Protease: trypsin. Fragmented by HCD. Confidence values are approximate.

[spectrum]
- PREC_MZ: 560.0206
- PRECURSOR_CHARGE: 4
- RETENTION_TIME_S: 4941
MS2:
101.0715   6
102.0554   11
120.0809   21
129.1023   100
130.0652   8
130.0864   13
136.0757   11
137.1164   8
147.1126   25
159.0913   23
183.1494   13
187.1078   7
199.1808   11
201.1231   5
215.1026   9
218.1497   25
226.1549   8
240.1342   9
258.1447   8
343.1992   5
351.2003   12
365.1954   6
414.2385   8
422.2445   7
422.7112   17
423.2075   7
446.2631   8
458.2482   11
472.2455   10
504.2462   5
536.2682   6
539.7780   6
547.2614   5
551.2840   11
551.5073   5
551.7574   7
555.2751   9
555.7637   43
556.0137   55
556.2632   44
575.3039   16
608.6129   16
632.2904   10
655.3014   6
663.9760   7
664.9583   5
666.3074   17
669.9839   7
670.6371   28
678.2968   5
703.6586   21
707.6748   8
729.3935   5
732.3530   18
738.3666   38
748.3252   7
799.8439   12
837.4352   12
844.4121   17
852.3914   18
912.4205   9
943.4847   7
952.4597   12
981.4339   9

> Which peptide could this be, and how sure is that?
KVDAPKDQMDKEWDEFQK (prob. 0.99)

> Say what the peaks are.
147.1126: y1 | 422.2445: y3 | 551.2840: y4 | 666.3074: y5 | 852.3914: y6 | 981.4339: y7 | 555.2751: y8^2+ | 678.2968: y10^2+ | 799.8439: y12^2+ | 912.4205: y14^2+ | 608.6129: y14^3+ | 632.2904: y15^3+ | 670.6371: y16^3+ | 703.6586: y17^3+ | 343.1992: b3 | 414.2385: b4 | 129.1023: y1-H2O | 130.0864: y1-NH3 | 258.1447: y2-NH3 | 556.2632: b10-NH3^2+ | 555.7637: precursor-NH3^4+ | 101.0715: imm Q | 102.0554: imm E | 120.0809: imm F | 159.0913: imm W | 556.0137: precursor-NH3^4+ isotope

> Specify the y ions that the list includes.
y1, y3, y4, y5, y6, y7, y8, y10, y12, y14, y15, y16 and y17.

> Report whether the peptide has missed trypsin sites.
Yes, 3; the enzyme did not cut after K1, K6 and K11.

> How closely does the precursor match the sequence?
Theory gives m/z 560.0190; the error is then +2.8 ppm.

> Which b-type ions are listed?
b3 and b4.